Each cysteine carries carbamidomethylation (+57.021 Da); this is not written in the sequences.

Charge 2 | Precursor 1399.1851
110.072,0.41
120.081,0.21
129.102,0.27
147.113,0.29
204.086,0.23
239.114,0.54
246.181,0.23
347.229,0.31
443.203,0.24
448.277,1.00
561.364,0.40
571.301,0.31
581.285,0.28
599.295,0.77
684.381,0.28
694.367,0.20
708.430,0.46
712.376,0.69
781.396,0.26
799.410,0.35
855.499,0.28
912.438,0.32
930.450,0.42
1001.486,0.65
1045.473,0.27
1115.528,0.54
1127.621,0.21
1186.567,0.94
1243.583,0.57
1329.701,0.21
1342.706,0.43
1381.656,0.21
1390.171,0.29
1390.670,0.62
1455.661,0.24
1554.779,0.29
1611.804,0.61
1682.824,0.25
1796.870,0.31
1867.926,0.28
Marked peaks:
ion	m/z
y1 +K	147.11
y2 +V	246.18
y3 +T	347.23
y4 +T	448.28
y5 +I	561.36
y6 +F	708.43
y7 +F	855.50
y12	1342.71
y14 +PD	1554.78
y15 +G	1611.80
y16 +A	1682.82
y17 +N	1796.87
y18 +A	1867.93
b2 +HT	239.11
b4 +GF	443.20
b6 +GV	599.30
b7 +L	712.38
b8 +S	799.41
b9 +M	930.45
b10 +A	1001.49
b11 +N	1115.53
b12 +A	1186.57
b13 +G	1243.58
b15 +PD	1455.66
b21++	1045.47
y1-H2O	129.10
b6-H2O	581.29
b7-H2O	694.37
b8-H2O	781.40
b9-H2O	912.44
a6	571.30
a7	684.38
parent-H2O++	1390.17
parent-NH3++	1390.67
Imm-H	110.07
Imm-F	120.08
Suggested sequence: HTGFGVLSMANAGPDTNGSQFFITTVK (prob. 99%)
Modified residues: none
Chemical formula: C124H189N33O39S
Monoisotopic mass: 2796.3541 Da
Cleavages seen: 18 of 26
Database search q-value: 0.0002
Protein's organism: Tenebrio molitor
Neutral mass: 2796.356 Da
Order taken from the database: H1-T2, G3-F4, G5-V6, P14-D15, T16-Q20

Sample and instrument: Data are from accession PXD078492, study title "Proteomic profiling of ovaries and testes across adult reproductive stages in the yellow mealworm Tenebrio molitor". The material is from Tenebrio molitor. Experimental condition: material: ovary; time: 1 days post-eclosion. Digestion of the proteins employed trypsin. Spectra were acquired by HCD fragmentation; the instrument was Q Exactive HF.